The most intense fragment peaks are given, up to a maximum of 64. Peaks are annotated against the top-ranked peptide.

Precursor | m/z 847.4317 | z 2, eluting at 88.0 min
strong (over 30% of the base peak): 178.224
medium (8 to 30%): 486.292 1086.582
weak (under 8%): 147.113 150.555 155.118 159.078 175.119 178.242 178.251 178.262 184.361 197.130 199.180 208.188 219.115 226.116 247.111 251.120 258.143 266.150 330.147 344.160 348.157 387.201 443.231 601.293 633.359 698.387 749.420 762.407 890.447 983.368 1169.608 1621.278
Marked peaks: 147.113 y(1)+ +K, 486.292 y(4)+ +PIE, 633.359 y(5)+ +F, 762.407 y(6)+ +E, 1086.582 y(9)+ +PVQ, 247.111 b(2)+ +M[+15.9949]V, 348.157 b(3)+ +T, 258.143 y(2)-H2O+, 330.147 b(3)-H2O+, 443.231 b(4)-H2O+, 219.115 a(2)+, 344.160 int(M[+15.9949]PV), 601.293 int(PVQEF)
Match: M[+15.9949]VTLM[+15.9949]PVQEFPIEK - 0.99
Modifications: oxidation on M1 and oxidation on M5; Chemical formula: C76H124N16O23S2; Calculated mass: 1692.8467 Da; Precursor error: +1.3 ppm; Source protein: Coilin (COIL, Q8RWK8); Position in protein: 458-471; Taxon: Arabidopsis thaliana; Observed mass: 1692.849 Da; Order not fixed by the main ion series: M1-V2, L4-M5, P6-Q8, P11-E13

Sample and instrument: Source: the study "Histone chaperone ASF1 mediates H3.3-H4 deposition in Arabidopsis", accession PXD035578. The specimen is from Arabidopsis thaliana. Sample conditions: strain: Col-0; method: IP-MS, 140 min gradient, Orbitrap. The peptides come from proteins digested with trypsin. Method used for fragmentation: HCD.